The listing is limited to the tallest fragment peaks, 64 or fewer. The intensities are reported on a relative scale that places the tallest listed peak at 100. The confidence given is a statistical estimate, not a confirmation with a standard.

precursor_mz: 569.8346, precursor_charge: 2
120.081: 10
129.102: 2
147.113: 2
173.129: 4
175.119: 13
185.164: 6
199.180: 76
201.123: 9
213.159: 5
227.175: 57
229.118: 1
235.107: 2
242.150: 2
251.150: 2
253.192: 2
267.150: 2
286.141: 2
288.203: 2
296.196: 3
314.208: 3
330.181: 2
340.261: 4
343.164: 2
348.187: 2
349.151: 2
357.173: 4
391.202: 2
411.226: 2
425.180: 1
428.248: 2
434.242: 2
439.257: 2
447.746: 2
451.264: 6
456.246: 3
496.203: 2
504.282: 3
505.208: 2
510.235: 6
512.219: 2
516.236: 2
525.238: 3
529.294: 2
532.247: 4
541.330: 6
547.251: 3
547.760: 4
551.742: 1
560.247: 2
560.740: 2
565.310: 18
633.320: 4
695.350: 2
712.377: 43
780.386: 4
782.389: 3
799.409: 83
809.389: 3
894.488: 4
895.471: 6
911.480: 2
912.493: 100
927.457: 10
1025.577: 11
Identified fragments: immonium F (120.081), internal LS-28 (173.129), y1 (175.119), a2 (199.180), internal LS (201.123), b2 (227.175), internal SF (235.107), y2 (288.203), internal LLS-18 (296.196), internal LLS (314.208), b3 (340.261), internal SFN (349.151), y6-18^2 (391.202), internal FNY (425.180), y3-17 (434.242), y7-18^2 (447.746), y3 (451.264), y8-18^2 (504.282), y4 (565.310), y5-17 (695.350), y5 (712.377), y6-17 (782.389), y6 (799.409), y7-18 (894.488), y7-17 (895.471), y7 (912.493), y8 (1025.577)
Proposed peptide: LLLSFNYIR [confident]
Modifications: none
Error: +0.0 ppm
Intensity explained: 81%
Measured neutral mass: 1137.655 Da

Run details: Sample details: run type: standard. Peptide fragmentation: HCD. The sample consists of synthetic peptides.